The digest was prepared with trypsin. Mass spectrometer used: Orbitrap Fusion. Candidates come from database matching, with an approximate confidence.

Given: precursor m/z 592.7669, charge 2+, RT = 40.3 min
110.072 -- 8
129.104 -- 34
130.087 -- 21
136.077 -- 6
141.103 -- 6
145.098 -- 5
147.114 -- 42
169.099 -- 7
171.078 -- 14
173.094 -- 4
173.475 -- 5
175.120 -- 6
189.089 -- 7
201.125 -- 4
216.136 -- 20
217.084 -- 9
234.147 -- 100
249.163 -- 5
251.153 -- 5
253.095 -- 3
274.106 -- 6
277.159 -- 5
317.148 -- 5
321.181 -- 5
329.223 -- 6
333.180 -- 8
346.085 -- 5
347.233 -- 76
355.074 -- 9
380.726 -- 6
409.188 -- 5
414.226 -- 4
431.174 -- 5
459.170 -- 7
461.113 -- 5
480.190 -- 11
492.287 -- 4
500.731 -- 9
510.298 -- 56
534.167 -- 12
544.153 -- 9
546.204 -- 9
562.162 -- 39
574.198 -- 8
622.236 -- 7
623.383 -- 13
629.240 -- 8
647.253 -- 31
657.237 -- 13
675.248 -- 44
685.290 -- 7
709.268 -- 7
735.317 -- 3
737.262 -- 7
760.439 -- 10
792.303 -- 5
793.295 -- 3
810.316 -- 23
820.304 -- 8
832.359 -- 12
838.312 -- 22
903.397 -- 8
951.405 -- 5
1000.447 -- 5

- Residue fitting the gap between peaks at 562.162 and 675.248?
  The step is 113.086; leucine or isoleucine (L/I) has residue mass 113.084 and matches it.

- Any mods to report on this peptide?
  Yes, the peptide bears trioxidation on C4.

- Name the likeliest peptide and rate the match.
  TDGC[Trioxidation]HIYLSK
Confidence in the match: good

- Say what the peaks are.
  immonium H at 110.072; y1-H2O+ at 129.104; y1-NH3+ at 130.087; immonium Y at 136.077; y1+ at 147.114; a2+ at 189.089; internal-LS at 201.125; y2-H2O+ at 216.136; b2+ at 217.084; y2+ at 234.147; internal-IY-CO at 249.163; internal-HI at 251.153; b3+ at 274.106; internal-IY at 277.159; y3-H2O+ at 329.223; internal-GC[Trioxidation]H at 346.085; y3+ at 347.233; y6++ at 380.726; internal-GC[Trioxidation]HI at 459.170; internal-DGC[Trioxidation]H at 461.113; y4-H2O+ at 492.287; y4+ at 510.298; a5+ at 534.167; b5-H2O+ at 544.153; b5+ at 562.162; y5+ at 623.383; a6+ at 647.253; b6-H2O+ at 657.237; b6+ at 675.248; y6+ at 760.439; a7+ at 810.316; b7-H2O+ at 820.304; b7+ at 838.312; b8+ at 951.405

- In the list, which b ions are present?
  b2, b3, b5, b6, b7 and b8.

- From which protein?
  Adenylyl cyclase-associated protein (A0A480VUQ3), residues 413 to 422; number of other genes with the same peptide: 1.

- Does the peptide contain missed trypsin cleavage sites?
  Zero.

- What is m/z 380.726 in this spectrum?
  m/z 380.726 = y6++; the last 6 residues (HIYLSK), charge 2+.